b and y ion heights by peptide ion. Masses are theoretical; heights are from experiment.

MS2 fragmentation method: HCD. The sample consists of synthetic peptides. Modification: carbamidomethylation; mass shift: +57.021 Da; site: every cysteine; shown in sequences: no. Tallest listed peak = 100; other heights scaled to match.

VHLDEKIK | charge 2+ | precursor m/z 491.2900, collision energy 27
1) {147.113, 14} (y1)
2) {237.135, 70} (b2)
3) {260.197, 5} (y2)
4) {350.219, 14} (b3)
5) {388.292, 3} (y3)
6) {418.237, 3} (b7++)
7) {441.756, 100} (y7++)
8) {465.246, 6} (b4)
9) {517.334, 9} (y4)
10) {594.288, 4} (b5)
11) {632.361, 18} (y5)
12) {722.383, 7} (b6)
13) {745.445, 89} (y6)
14) {835.467, 9} (b7)
15) {882.504, 3} (y7)

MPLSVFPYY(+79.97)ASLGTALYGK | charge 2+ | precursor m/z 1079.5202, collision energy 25
1) {147.113, 2} (y1)
2) {204.134, 10} (y2)
3) {229.101, 3} (b2)
4) {342.185, 18} (b3)
5) {367.198, 13} (y3)
6) {429.217, 15} (b4)
7) {480.282, 7} (y4)
8) {528.285, 26} (b5)
9) {551.319, 3} (y5)
10) {675.353, 36} (b6)
11) {709.388, 11} (y7)
12) {742.347, 22} (y13++)
13) {815.881, 20} (y14++)
14) {822.472, 2} (y8)
15) {908.932, 2} (y16++)
16) {909.504, 3} (y9)
17) {965.474, 2} (y17++)
18) {980.541, 8} (y10)
19) {1014.000, 9} (y18++)
20) {1223.571, 7} (y11)
21) {1249.536, 2} (b10)
22) {1386.634, 7} (y12)
23) {1483.687, 100} (y13)
24) {1630.755, 46} (y14)
25) {1729.824, 6} (y15)
26) {1816.856, 3} (y16)

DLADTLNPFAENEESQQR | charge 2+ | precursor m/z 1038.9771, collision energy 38
1) {175.119, 15} (y1)
2) {229.118, 41} (b2)
3) {300.155, 20} (b3)
4) {303.178, 8} (y2)
5) {415.182, 11} (b4)
6) {431.236, 5} (y3)
7) {516.230, 21} (b5)
8) {518.268, 31} (y4)
9) {629.314, 7} (b6)
10) {647.311, 20} (y5)
11) {667.802, 4} (y11++)
12) {743.357, 1} (b7)
13) {776.353, 10} (y6)
14) {890.396, 29} (y7)
15) {1019.439, 23} (y8)
16) {1090.476, 30} (y9)
17) {1237.544, 13} (y10)
18) {1334.597, 100} (y11)
19) {1430.643, 3} (b13)
20) {1448.640, 22} (y12)
21) {1561.724, 4} (y13)

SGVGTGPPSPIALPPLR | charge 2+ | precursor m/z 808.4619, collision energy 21
1) {175.119, 6} (y1)
2) {301.151, 3} (b4)
3) {385.256, 4} (y3)
4) {402.198, 9} (b5)
5) {459.220, 7} (b6)
6) {482.309, 100} (y4)
7) {579.356, 50} (y11++)
8) {595.393, 8} (y5)
9) {607.866, 11} (y12++)
10) {658.390, 9} (y13++)
11) {666.430, 5} (y6)
12) {686.901, 18} (y14++)
13) {736.435, 7} (y15++)
14) {740.357, 9} (b9)
15) {876.567, 14} (y8)
16) {950.494, 4} (b11)
17) {1021.531, 7} (b12)
18) {1060.651, 7} (y10)
19) {1134.615, 48} (b13)
20) {1157.704, 27} (y11)
21) {1214.726, 22} (y12)
22) {1315.773, 3} (y13)

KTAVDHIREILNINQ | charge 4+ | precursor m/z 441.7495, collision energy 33
1) {147.076, 40} (y1)
2) {230.150, 2} (b2)
3) {261.119, 4} (y2)
4) {301.187, 1} (b3)
5) {326.674, 3} (b6++)
6) {350.861, 6} (b9+++)
7) {383.216, 4} (b7++)
8) {388.556, 12} (b10+++)
9) {400.255, 2} (b4)
10) {426.251, 11} (b11+++)
11) {461.267, 2} (b8++)
12) {464.265, 39} (b12+++)
13) {515.282, 8} (b5)
14) {525.788, 16} (b9++)
15) {582.330, 48} (b10++)
16) {638.872, 64} (b11++)
17) {652.341, 2} (b6)
18) {695.894, 100} (b12++)
19) {752.436, 6} (b13++)

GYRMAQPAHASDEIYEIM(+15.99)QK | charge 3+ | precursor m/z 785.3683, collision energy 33
1) {147.113, 19} (y1)
2) {275.171, 13} (y2)
3) {377.193, 8} (b3)
4) {402.695, 13} (b7++)
5) {422.207, 29} (y3)
6) {438.213, 14} (b8++)
7) {506.743, 67} (b9++)
8) {535.291, 14} (y4)
9) {542.261, 26} (b10++)
10) {579.271, 11} (b5)
11) {585.777, 9} (b11++)
12) {643.291, 32} (b12++)
13) {664.333, 10} (y5)
14) {707.329, 71} (b6)
15) {707.812, 65} (b13++)
16) {740.343, 11} (y12++)
17) {764.354, 93} (b14++)
18) {827.397, 18} (y6)
19) {845.886, 15} (b15++)
20) {875.419, 100} (b8)
21) {910.407, 34} (b16++)
22) {940.481, 7} (y7)
23) {966.949, 7} (b17++)
24) {1012.478, 13} (b9)
25) {1069.523, 4} (y8)
26) {1184.550, 7} (y9)
27) {1271.582, 11} (y10)
28) {1342.620, 8} (y11)

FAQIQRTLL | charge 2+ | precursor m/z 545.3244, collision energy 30
1) {132.102, 36} (y1)
2) {219.113, 53} (b2)
3) {245.186, 14} (y2)
4) {347.171, 55} (b3)
5) {372.711, 10} (b6++)
6) {423.235, 22} (b7++)
7) {436.272, 6} (y7++)
8) {460.255, 8} (b4)
9) {479.777, 5} (b8++)
10) {502.335, 27} (y4)
11) {630.393, 84} (y5)
12) {743.477, 100} (y6)
13) {845.463, 25} (b7)
14) {871.536, 70} (y7)
15) {942.573, 25} (y8)

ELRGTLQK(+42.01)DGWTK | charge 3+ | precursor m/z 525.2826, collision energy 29
1) {147.113, 21} (y1)
2) {243.134, 2} (b2)
3) {248.160, 30} (y2)
4) {279.156, 2} (b5++)
5) {335.698, 2} (b6++)
6) {388.701, 20} (y6++)
7) {399.235, 2} (b3)
8) {399.727, 2} (b7++)
9) {434.240, 8} (y3)
10) {452.730, 11} (y7++)
11) {484.780, 11} (b8++)
12) {491.261, 49} (y4)
13) {509.272, 2} (y8++)
14) {557.304, 40} (b5)
15) {606.288, 100} (y5)
16) {666.357, 12} (y11++)
17) {670.388, 67} (b6)
18) {722.899, 4} (y12++)
19) {776.394, 98} (y6)
20) {798.447, 33} (b7)
21) {904.452, 19} (y7)
22) {1140.601, 2} (b10)

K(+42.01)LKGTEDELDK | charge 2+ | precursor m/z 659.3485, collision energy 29
1) {147.113, 51} (y1)
2) {262.140, 63} (y2)
3) {284.197, 49} (b2)
4) {375.224, 21} (y3)
5) {407.719, 3} (b7++)
6) {412.292, 10} (b3)
7) {469.313, 4} (b4)
8) {472.240, 10} (b8++)
9) {504.266, 33} (y4)
10) {517.754, 52} (y9++)
11) {570.361, 7} (b5)
12) {574.296, 16} (y10++)
13) {586.296, 4} (b10++)
14) {619.293, 13} (y5)
15) {699.404, 8} (b6)
16) {748.336, 4} (y6)
17) {814.430, 36} (b7)
18) {849.384, 16} (y7)
19) {906.405, 92} (y8)
20) {943.473, 34} (b8)
21) {1034.500, 100} (y9)
22) {1056.557, 33} (b9)
23) {1147.584, 22} (y10)
24) {1171.584, 47} (b10)